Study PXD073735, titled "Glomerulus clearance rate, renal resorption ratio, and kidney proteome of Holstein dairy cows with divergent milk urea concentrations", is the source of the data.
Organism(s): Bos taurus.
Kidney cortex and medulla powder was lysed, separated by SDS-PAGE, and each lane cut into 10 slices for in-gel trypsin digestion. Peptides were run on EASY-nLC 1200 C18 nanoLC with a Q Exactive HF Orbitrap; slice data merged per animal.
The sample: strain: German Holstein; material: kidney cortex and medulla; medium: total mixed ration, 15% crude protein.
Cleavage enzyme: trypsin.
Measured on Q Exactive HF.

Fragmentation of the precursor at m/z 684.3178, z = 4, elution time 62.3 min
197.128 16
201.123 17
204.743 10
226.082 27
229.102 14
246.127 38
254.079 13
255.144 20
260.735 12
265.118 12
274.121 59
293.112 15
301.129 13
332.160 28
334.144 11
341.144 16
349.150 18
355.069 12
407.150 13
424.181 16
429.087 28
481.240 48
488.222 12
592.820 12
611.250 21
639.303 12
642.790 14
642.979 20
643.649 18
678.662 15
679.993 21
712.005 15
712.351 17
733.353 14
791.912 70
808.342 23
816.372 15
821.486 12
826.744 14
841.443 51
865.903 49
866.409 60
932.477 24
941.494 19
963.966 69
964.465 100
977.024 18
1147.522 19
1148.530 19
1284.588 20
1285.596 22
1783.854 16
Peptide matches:
  VC(+71.04)YENQPVGEFIHC(+71.04)LQNHPEHV, probability 90%
Mods: propionamide on C2 and propionamide on C14
Chemical formula: C120H176N34O36S2
Precursor mass error: -0.3 ppm
Share of listed intensity explained: 43%
Bonds covered: 7 of 21
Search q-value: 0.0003
Protein match: Glycerol-3-phosphate dehydrogenase [NAD(+)], cytoplasmic (GPD1, Q5EA88)
Residues: 328-349
Taxon: Bos taurus
Residues the ladder does not order: V1-C2, Y3-Q6, P7-V8, G9-I12, C14-H18, P19-E20, H21-V22
Interpreted peaks:
246.127 → a2
255.144 → y2
274.121 → b2
481.240 → y4
642.979 → y16+++
865.903 → y14++
866.409 → y14++ iso1
963.966 → y16++
964.465 → y16++ iso1
1147.522 → y9
1148.530 → y9 iso1
1284.588 → y10
1285.596 → y10 iso1